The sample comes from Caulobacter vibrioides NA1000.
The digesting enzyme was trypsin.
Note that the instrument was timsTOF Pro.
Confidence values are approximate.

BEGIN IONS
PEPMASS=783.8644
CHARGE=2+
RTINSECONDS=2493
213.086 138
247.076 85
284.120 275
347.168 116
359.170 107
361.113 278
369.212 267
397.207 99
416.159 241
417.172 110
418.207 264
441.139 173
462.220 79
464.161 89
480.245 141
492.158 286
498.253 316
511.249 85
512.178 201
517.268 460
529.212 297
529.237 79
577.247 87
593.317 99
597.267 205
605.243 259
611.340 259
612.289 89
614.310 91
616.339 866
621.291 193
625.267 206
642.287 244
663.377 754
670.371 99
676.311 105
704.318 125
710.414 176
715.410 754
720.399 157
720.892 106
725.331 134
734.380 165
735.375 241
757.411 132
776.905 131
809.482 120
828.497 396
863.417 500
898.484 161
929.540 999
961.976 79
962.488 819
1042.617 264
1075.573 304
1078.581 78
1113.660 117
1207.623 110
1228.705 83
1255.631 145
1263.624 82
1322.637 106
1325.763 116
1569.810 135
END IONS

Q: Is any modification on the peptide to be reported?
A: Modified: yes (oxidation on M10).

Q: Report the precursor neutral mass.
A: Evaluating 2 × (m/z − 1.00728) gives 1565.714 Da.

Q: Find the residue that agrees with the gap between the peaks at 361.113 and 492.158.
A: The two peaks differ by 131.045; this matches methionine (M), residue mass 131.040.

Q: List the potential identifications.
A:
1. DMGGMLVELM[Oxidation]ETPK (confident)

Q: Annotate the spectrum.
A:
y5 621.291
y6 734.380
y7 863.417
y8 962.488
y9 1075.573
y11 1263.624
b2 247.076
b4 361.113
b5 492.158
b6 605.243
b7 704.318
y8-CH4SO 898.484
a5 464.161
a6 577.247

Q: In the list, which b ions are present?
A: b2, b4, b5, b6 and b7.

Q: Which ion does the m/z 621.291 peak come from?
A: The signal at m/z 621.291 is annotated y5: the last 5 residues (METPK), charge 1+.

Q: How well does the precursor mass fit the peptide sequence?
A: Expected m/z 783.8642; deviation +0.2 ppm.

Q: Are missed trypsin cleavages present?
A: No site was missed.